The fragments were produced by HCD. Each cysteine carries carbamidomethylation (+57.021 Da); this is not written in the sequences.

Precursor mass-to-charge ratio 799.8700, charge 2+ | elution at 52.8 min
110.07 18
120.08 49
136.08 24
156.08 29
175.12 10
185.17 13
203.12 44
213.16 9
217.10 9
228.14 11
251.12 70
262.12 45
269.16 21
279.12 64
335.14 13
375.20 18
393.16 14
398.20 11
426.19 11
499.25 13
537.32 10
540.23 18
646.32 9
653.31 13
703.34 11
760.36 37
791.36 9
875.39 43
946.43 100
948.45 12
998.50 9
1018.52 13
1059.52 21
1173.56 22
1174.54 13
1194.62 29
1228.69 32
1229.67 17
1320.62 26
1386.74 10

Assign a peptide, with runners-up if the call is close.
FMFNIADGGFTELH (almost certain, 99%)

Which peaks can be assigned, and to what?
110.07 H immonium; 120.08 F immonium; 156.08 y1; 228.14 internal NI; 251.12 a2; 262.12 internal FN; 269.16 y2; 279.12 b2; 375.20 internal FNI; 393.16 internal MFN; 398.20 y3; 426.19 b3; 499.25 y4; 540.23 b4; 646.32 y5; 653.31 b5; 703.34 y6; 760.36 y7; 791.36 prec-NH3++; 875.39 y8; 946.43 y9; 1059.52 y10; 1173.56 y11; 1320.62 y12

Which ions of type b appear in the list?
b2, b3, b4 and b5.

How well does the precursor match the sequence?
Expected m/z 799.8690; deviation +1.2 ppm.

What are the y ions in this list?
y1, y2, y3, y4, y5, y6, y7, y8, y9, y10, y11 and y12.